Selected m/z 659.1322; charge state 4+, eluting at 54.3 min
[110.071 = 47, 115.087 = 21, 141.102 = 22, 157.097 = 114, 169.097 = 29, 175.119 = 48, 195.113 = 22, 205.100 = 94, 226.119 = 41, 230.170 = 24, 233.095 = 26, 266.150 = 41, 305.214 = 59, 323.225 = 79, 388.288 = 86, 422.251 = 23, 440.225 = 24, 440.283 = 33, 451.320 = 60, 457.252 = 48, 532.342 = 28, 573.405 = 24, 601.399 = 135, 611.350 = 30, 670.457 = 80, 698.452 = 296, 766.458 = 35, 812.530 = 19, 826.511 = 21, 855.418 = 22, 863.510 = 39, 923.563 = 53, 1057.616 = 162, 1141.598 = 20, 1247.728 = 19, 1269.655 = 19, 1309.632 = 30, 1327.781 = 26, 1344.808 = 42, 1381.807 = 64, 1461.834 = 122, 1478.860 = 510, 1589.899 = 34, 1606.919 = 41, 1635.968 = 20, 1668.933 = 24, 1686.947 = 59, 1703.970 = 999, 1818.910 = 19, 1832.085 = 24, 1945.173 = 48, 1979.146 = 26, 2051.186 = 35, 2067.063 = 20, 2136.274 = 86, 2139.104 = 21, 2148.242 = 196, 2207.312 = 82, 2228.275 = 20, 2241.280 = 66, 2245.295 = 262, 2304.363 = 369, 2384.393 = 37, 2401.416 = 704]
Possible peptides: {"TMPPAK(+304.21)PQPPARPPPPVLPANR": 0.99}
Mods: a TMTpro tag on K6; Elemental formula: C114[13C]7H198N32[15N]2O29S; Calculated mass: 2632.4960 Da; Mass error: +1.4 ppm; Matched intensity: 73%; Cleavages seen: 13 of 21; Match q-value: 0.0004; From protein: Programmed cell death 6-interacting protein (Pdcd6ip, Q9QZA2); Measured neutral mass: 2632.500 Da; Order taken from the database: T1-M2, P10-R12, P16-L18, P19-N21
Assigned peaks:
[110.071 = 47 unknown, 115.087 = 21 unknown, 141.102 = 22 internal PA-CO, 157.097 = 114 unknown, 169.097 = 29 internal PA, 175.119 = 48 y1, 195.113 = 22 internal PP, 205.100 = 94 a2, 226.119 = 41 internal PQ, 230.170 = 24 unknown, 233.095 = 26 b2, 266.150 = 41 internal PPA, 305.214 = 59 tag ion, 323.225 = 79 unknown, 388.288 = 86 unknown, 422.251 = 23 internal PPAR, 440.225 = 24 y4-NH3, 440.283 = 33 unknown, 451.320 = 60 unknown, 457.252 = 48 y4, 532.342 = 28 unknown, 573.405 = 24 unknown, 601.399 = 135 internal PAK(+304.21), 611.350 = 30 unknown, 670.457 = 80 unknown, 698.452 = 296 internal PPAK(+304.21), 766.458 = 35 y7, 812.530 = 19 unknown, 826.511 = 21 internal PAK(+304.21)PQ, 855.418 = 22 unknown, 863.510 = 39 y8, 923.563 = 53 internal PPAK(+304.21)PQ, 1057.616 = 162 y10, 1141.598 = 20 unknown, 1247.728 = 19 unknown, 1269.655 = 19 unknown, 1309.632 = 30 unknown, 1327.781 = 26 unknown, 1344.808 = 42 unknown, 1381.807 = 64 y13, 1461.834 = 122 y14-NH3, 1478.860 = 510 y14, 1589.899 = 34 y15-NH3, 1606.919 = 41 y15, 1635.968 = 20 unknown, 1668.933 = 24 unknown, 1686.947 = 59 y16-NH3, 1703.970 = 999 y16, 1818.910 = 19 unknown, 1832.085 = 24 unknown, 1945.173 = 48 unknown, 1979.146 = 26 unknown, 2051.186 = 35 unknown, 2067.063 = 20 unknown, 2136.274 = 86 y17, 2139.104 = 21 unknown, 2148.242 = 196 unknown, 2207.312 = 82 y18, 2228.275 = 20 unknown, 2241.280 = 66 unknown, 2245.295 = 262 unknown, 2304.363 = 369 y19, 2384.393 = 37 y20-NH3, 2401.416 = 704 y20]

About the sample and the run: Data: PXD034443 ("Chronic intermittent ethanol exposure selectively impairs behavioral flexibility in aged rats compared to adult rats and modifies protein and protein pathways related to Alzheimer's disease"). Taxonomy: Rattus norvegicus. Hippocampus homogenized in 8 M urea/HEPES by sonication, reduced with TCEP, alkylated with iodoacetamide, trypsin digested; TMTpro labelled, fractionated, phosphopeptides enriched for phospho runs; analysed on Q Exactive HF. The sample: material: hippocampus; time: young adult (8 weeks old at start); tmt mix: ethanol gavage and water gavage rats; fraction: 6. Proteolysis: trypsin. The spectra were recorded on Q Exactive HF.